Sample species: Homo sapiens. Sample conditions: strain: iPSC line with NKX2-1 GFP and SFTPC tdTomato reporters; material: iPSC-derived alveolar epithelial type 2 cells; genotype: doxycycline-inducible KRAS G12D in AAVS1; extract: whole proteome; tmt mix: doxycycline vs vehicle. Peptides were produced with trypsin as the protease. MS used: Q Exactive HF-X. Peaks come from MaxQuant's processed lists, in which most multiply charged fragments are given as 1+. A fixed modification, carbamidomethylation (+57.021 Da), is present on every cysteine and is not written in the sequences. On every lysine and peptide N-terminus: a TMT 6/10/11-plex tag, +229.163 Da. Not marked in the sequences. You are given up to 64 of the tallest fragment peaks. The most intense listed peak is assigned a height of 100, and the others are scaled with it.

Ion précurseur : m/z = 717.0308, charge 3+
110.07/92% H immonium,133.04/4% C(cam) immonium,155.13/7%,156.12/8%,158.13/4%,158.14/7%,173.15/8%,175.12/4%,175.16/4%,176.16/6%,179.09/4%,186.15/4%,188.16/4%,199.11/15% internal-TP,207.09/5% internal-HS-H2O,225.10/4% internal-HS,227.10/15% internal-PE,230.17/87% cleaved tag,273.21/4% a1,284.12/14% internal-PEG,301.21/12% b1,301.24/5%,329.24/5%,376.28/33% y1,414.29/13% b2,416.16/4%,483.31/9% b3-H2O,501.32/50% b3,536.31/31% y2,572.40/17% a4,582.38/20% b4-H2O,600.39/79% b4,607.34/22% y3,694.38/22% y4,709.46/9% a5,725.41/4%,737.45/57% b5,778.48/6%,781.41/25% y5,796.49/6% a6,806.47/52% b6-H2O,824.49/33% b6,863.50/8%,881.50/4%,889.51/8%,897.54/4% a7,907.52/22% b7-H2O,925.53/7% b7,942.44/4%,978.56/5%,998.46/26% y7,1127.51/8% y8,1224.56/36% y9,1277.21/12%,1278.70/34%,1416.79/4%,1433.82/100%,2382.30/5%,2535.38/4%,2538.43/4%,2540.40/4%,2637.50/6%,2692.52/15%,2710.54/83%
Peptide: AISVHSTPEGCSSACK (confidence 99%)
PTMs: only the fixed ones
Formula: C83[13C]8H151N23[15N]2O30S2
Monoisotopic mass: 2148.0709 Da
Error: -0.2 ppm
Share of listed intensity explained: 68%
Backbone bonds with an ion: 14 of 15
Protein: Insulin-like growth factor 2 mRNA-binding protein 1 (IGF2BP1, Q9NZI8)
Position in protein: 243-258